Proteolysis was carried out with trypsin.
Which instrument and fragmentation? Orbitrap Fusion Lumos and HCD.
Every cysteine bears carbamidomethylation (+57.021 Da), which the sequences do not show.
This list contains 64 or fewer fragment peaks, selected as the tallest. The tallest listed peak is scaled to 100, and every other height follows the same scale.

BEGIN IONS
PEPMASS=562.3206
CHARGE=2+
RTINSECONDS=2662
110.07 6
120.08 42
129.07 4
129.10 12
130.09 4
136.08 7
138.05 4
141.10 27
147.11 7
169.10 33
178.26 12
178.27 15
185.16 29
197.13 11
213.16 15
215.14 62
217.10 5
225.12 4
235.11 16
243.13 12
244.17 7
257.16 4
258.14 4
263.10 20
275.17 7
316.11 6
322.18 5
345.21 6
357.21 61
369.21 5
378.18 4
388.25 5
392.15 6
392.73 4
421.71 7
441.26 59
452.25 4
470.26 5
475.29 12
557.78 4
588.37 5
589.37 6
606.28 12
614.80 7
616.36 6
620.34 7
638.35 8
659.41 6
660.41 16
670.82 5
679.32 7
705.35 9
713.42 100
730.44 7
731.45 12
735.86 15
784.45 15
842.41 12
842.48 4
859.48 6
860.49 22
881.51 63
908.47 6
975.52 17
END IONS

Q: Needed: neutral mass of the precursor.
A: Take the m/z, subtract 1.00728, multiply what remains by 2, and you get 1122.627 Da.

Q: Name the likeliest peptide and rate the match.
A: EIPAPSALTPK
Confidence: near certain, 99%

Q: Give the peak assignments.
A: 147.11 = y1; 244.17 = y2; 345.21 = y3; 616.36 = y6; 713.42 = y7; 357.21 = y7^2+; 784.45 = y8; 392.73 = y8^2+; 881.51 = y9; 441.26 = y9^2+; 243.13 = b2; 129.10 = y1-18; 130.09 = y1-17; 225.12 = b2-18; 322.18 = b3-18; 215.14 = a2; 141.10 = internal PA-28; 169.10 = internal PA; 369.21 = internal PSAL; 470.26 = internal PSALT

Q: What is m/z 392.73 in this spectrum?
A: What appears at m/z 392.73 is y8^2+, namely the last 8 residues (APSALTPK), charge 2+.

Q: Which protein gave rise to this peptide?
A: P-type Ca(2+) transporter (ATP2B3, A0A2I3N4F5, Papio anubis), residues 497 to 507.